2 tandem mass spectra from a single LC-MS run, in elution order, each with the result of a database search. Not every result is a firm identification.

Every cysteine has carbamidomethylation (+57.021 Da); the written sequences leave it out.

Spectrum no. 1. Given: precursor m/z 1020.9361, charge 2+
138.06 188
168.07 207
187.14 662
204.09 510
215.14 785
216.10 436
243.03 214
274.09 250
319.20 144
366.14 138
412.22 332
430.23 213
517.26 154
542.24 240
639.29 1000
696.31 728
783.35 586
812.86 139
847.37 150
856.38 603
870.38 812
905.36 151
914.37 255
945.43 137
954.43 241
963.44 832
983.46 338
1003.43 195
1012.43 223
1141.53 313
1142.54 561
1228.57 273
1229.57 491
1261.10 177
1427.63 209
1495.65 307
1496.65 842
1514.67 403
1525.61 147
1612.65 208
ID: TLSQSS[Phospho]ESGTLSSGPPGHTM
Probability correct: 85%
Lower-ranked matches: TLSQS[Phospho]SESGTLSSGPPGHTM, probability 10%
The fragments leave the site open.
Error: +3.4 ppm; Bonds covered: 11 of 19; From protein: Protein NDRG2 (NDRG2, Q9UN36); Precursor neutral mass: 2039.858 Da; Cleavage: one end was not made by the enzyme; Residues whose order the peaks leave open: T1-L2, S3-Q4, S6-E7, G9-T10, P16-M20
Annotated peaks (best match):
ion	m/z
a2	187.14
b2	215.14
internal SQ	216.10
b4-H2O	412.22
b4	430.23
b5	517.26
y5	542.24
y6	639.29
y7	696.31
y8	783.35
y9	870.38
y10	983.46
precursor-NH3++	1012.43
y12	1141.53
y13	1228.57

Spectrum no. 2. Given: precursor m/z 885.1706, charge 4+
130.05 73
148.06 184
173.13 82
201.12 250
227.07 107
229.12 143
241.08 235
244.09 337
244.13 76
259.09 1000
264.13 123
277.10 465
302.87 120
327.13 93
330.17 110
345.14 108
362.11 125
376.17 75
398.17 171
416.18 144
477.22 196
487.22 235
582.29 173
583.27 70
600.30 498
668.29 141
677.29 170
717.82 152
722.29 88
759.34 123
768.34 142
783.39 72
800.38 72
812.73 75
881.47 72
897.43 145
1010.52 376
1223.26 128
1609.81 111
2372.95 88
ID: DQTAALPLAAEETANLPPS[Phospho]PPPSPASEQTVTVEE
Probability correct: 30%
Lower-ranked matches: DQTAALPLAAEETANLPPSPPPS[Phospho]PASEQTVTVEE, probability 25%; DQTAALPLAAEETANLPPSPPPSPASEQT[Phospho]VTVEE, probability 20%; DQTAALPLAAEETANLPPSPPPSPAS[Phospho]EQTVTVEE, probability 10%
The fragments leave the site open.
From protein: Microtubule-associated protein 2 (MAP2, P11137); Precursor neutral mass: 3536.653 Da
Annotated peaks (best match):
ion	m/z
y1-H2O	130.05
y1	148.06
internal TV-CO	173.13
internal TV	201.12
b2-NH3	227.07
internal VE	229.12
b2	244.09
internal TAA	244.13
y2-H2O	259.09
y2	277.10
b3-H2O	327.13
internal TVE	330.17
b3	345.14
internal PPS[Phospho]	362.11
y3	376.17
b4-H2O	398.17
b4	416.18
y4	477.22
b5	487.22
b6-H2O	582.29
b6-NH3	583.27
b6	600.30
b9	881.47
b16	1609.81

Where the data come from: The sample material stems from Homo sapiens. Postmortem brain regions affected in the limbic stage of Alzheimer's disease (Braak III-IV) were compared with control brains by global proteomics, acetylation stoichiometry and phosphoproteomics. The regions are total hippocampus, CA1, entorhinal cortex and perirhinal cortex. Only 7 runs are deposited here, all from Alzheimer's disease tissue, mostly phosphoproteome runs. Sample details: material: brain tissue, entorhinal cortex; clinical group: Alzheimer's disease (Braak stage III-IV); extract: Fe(III)-IMAC phosphopeptide enrichment. Proteolysis was carried out with trypsin. Data were collected with HCD fragmentation on Q Exactive HF.